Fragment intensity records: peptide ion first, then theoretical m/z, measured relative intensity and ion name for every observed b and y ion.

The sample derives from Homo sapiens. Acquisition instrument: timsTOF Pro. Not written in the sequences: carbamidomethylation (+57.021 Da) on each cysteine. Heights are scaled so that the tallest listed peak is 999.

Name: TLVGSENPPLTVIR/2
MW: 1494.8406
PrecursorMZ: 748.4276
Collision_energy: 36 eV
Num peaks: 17
215.139 164 b2
371.229 458 b4
458.261 248 b5
488.319 677 y4
587.304 200 b6
601.403 516 y5
698.456 544 y6
701.346 229 b7
795.509 999 y7
798.399 193 b8
895.452 232 b9
909.552 722 y8
1008.536 313 b10
1038.594 300 y9
1125.626 345 y10
1182.648 480 y11
1281.716 129 y12

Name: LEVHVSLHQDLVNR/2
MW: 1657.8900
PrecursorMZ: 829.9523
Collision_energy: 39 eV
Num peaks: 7
479.261 460 b4
616.341 555 y5
744.400 999 y6
881.459 404 y7
1081.575 460 y9
1158.590 230 b10
1180.643 666 y10

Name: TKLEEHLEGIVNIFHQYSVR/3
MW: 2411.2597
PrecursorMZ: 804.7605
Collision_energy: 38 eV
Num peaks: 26
230.150 999 b2
343.234 519 b3
395.204 743 y6++
472.277 301 b4
519.267 506 b9++
524.283 794 y4
525.280 589 y8++
582.301 723 y9++
652.341 980 y5
682.364 634 b12++
688.378 416 y11++
738.378 378 b6
738.906 583 b13++
781.410 583 y13++
789.400 455 y6
851.462 378 b7
906.481 768 y15++
936.469 711 y7
944.999 570 b16++
980.505 346 b8
1035.524 794 y17++
1049.553 64 y8
1119.581 679 b19++
1163.596 166 y9
1262.664 301 y10
1561.812 307 y13

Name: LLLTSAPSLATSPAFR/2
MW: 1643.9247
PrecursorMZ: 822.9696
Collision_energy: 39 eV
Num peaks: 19
227.175 525 b2
340.259 339 b3
441.307 168 b4
490.277 306 y4
528.339 285 b5
577.309 255 y5
599.376 423 b6
678.357 324 y6
749.394 171 y7
783.461 276 b8
862.478 186 y8
896.545 207 b9
949.510 237 y9
1046.563 999 y10
1068.630 375 b11
1117.600 231 y11
1204.632 240 y12
1305.680 174 y13
1418.764 168 y14

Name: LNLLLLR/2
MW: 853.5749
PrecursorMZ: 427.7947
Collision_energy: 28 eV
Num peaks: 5
341.218 628 b3
401.287 596 y3
514.371 468 y4
627.455 397 y5
741.498 999 y6

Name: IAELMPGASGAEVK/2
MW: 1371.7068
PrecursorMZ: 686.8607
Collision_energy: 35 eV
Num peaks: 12
314.171 201 b3
375.224 144 y3
427.255 193 b4
558.296 100 b5
590.314 176 y6
718.373 340 y8
815.426 999 y9
927.460 114 b10
946.466 265 y10
1059.550 187 y11
1188.593 114 y12
1259.630 125 y13

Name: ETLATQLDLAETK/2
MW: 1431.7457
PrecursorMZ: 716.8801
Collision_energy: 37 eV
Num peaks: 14
248.160 759 y2
344.182 736 b3
377.203 174 y3
415.219 557 b4
448.240 515 y4
516.266 730 b5
561.324 502 y5
676.351 616 y6
789.435 323 y7
872.436 431 b8
917.494 437 y8
1018.542 999 y9
1089.579 574 y10
1202.663 616 y11

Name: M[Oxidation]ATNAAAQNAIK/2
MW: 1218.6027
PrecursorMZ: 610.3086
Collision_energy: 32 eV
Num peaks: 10
434.170 651 b4
445.277 370 y4
573.336 326 y5
576.245 311 b6
644.373 466 y6
715.410 999 y7
786.447 644 y8
900.490 592 y9
1001.537 252 y10
1072.575 592 y11

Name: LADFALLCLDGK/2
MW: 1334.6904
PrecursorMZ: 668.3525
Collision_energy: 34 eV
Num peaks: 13
300.155 807 b3
319.161 459 y3
432.245 424 y4
447.224 452 b4
518.261 178 b5
592.276 999 y5
631.345 732 b6
705.360 472 y6
818.444 253 y7
889.481 965 y8
1036.550 787 y9
1151.577 664 y10
1222.614 62 y11

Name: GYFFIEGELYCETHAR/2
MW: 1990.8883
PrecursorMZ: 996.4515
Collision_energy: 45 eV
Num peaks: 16
368.160 956 b3
383.215 447 y3
484.263 595 y4
515.229 662 b4
613.305 270 y5
628.313 643 b5
757.356 490 b6
773.336 466 y6
936.399 834 y7
943.420 368 b8
1049.483 55 y8
1056.504 405 b9
1178.526 221 y9
1235.547 999 y10
1364.590 233 y11
1477.674 490 y12

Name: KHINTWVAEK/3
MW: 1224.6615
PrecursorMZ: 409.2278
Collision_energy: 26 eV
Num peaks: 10
266.161 390 b2
276.155 298 y2
347.193 308 y3
379.245 659 b3
446.261 999 y4
594.336 241 b5
632.340 152 y5
733.388 304 y6
847.431 285 y7
879.484 266 b7

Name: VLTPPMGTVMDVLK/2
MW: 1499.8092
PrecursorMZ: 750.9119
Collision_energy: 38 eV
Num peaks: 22
213.160 167 b2
260.197 261 y2
314.207 270 b3
359.265 81 y3
411.260 146 b4
474.292 247 y4
508.313 117 b5
605.333 171 y5
639.353 142 b6
696.375 108 b7
704.401 202 y6
797.423 101 b8
805.449 176 y7
862.470 537 y8
993.511 158 y9
1027.531 137 b10
1090.563 879 y10
1142.558 137 b11
1187.616 999 y11
1241.627 101 b12
1288.664 140 y12
1401.748 126 y13

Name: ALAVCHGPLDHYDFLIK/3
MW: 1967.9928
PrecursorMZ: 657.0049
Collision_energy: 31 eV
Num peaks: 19
256.166 595 b3
260.197 999 y2
468.253 305 y7++
515.265 611 b5
635.376 644 y5
652.324 834 b6
659.346 768 y11++
667.819 784 b12++
725.333 735 b13++
727.875 859 y12++
798.440 74 y6
798.867 537 b14++
807.890 677 y13++
855.409 487 b15++
857.424 677 y14++
892.943 949 y15++
1050.526 652 y8
1171.568 281 b11
1317.684 818 y11

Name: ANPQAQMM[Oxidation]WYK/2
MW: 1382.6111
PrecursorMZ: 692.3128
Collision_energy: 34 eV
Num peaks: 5
496.255 481 y3
643.291 292 y4
902.390 999 y6
973.427 347 y7
1198.538 475 y9